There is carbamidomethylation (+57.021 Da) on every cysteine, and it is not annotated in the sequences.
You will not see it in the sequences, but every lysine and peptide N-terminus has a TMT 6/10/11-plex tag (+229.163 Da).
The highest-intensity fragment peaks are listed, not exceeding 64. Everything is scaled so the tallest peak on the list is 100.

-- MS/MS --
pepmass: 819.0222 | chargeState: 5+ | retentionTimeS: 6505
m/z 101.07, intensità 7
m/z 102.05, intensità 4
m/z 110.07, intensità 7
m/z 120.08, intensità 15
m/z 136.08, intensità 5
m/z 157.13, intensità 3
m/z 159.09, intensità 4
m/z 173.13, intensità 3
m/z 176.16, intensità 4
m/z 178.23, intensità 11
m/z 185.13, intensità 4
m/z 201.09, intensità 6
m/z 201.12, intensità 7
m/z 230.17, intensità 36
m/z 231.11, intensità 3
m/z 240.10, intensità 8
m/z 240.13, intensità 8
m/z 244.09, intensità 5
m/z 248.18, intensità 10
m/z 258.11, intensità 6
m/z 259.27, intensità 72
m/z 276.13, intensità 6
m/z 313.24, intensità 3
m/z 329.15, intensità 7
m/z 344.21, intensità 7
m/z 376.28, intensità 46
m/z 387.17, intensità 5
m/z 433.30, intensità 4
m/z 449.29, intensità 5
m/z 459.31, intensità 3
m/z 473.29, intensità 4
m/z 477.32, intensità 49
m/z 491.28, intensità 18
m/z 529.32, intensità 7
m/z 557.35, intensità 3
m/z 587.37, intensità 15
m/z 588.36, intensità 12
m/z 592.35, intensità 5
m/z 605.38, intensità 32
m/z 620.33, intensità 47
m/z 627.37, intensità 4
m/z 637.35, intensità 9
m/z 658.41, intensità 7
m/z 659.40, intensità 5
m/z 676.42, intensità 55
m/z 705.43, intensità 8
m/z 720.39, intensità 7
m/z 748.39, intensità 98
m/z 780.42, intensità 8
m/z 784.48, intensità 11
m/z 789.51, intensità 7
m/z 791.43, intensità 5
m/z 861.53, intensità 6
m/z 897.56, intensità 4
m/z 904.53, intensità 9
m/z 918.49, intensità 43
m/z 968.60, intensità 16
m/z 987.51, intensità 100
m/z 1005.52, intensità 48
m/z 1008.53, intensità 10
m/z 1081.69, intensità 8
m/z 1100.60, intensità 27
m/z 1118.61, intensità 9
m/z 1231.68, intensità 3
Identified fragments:
  376.28 y1 +K
  477.32 y2 +T
  605.38 y3 +Q
  676.42 y4 +A
  789.51 y5 +I
  904.53 y6 +D
  344.21 b1 +N
  491.28 b2 +F
  620.33 b3 +E
  748.39 b4 +Q
  918.49 b6 +AV
  1005.52 b7 +S
  1118.61 b8 +I
  1231.68 b9 +I
  459.31 y2-H2O
  587.37 y3-H2O
  588.36 y3-NH3
  658.41 y4-H2O
  659.40 y4-NH3
  987.51 b7-H2O
  1100.60 b8-H2O
  720.39 a4
  157.13 int(IA-CO)
  173.13 int(SI-CO)
  185.13 int(IA)
  201.09 int(AE)
  201.12 int(SI)
  240.10 int(EQ-H2O)
  244.09 int(QD)
  258.11 int(EQ)
  276.13 int(QF)
  329.15 int(EQA)
  101.07 imm(Q)
  102.05 imm(E)
  120.08 imm(F)
  230.17 intact tag
Potential peptides: {"NFEQAVSIIAEQFQAM(ox)KNGDFSEQDIAQTK": "probable, 90%"}
Calculated monoisotopic mass: 4090.0926 Da
Backbone bonds with an ion: 14 of 29
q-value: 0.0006
Protein: Probable inactive metalloprotease YmfF (ymfF, O31764)
Residues: 327-356
Protein's organism: Bacillus subtilis
Observed mass: 4090.075 Da
Residues whose order the peaks leave open: A5-V6, A10-Q24

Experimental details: Sample species: Bacillus subtilis PY79. Sample details: strain: PY79; material: mature spores; extract: high pH reversed-phase peptide fraction; fraction: 6. Enzyme used for proteolysis: trypsin. The data come from Orbitrap Fusion.